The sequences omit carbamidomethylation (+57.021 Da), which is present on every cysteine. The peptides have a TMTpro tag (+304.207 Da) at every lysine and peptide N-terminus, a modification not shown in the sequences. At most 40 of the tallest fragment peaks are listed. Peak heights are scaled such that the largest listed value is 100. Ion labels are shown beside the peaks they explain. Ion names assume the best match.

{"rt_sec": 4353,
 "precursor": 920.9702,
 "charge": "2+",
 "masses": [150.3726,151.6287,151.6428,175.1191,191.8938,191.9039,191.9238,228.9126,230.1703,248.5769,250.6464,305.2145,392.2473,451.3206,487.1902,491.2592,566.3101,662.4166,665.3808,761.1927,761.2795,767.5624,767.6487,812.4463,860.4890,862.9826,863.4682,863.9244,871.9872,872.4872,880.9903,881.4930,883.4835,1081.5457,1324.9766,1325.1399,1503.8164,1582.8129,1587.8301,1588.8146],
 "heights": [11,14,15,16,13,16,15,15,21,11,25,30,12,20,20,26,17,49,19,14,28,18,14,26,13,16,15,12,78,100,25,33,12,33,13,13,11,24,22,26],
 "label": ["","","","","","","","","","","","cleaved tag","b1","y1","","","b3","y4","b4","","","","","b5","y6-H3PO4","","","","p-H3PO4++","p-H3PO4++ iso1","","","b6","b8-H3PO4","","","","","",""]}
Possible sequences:
1) SSSVFAES[+79.9663]PGGK - 0.99
Modified residues: phosphorylation on S8 | Theoretical neutral mass: 1839.9265 Da | Share of listed intensity explained: 45% | Backbone bonds with an ion: 7 of 11 | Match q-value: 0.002 | Observed mass: 1839.926 Da | Order taken from the database: E7-S8, P9-G11

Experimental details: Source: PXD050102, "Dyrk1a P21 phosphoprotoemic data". The sample was taken from Mus musculus. Experimental condition: material: whole brain; time: postnatal day 21; extract: phosphopeptide immunoaffinity enrichment. Enzyme: trypsin. The peptide ions were fragmented by HCD; the mass spectrometer was Orbitrap Fusion.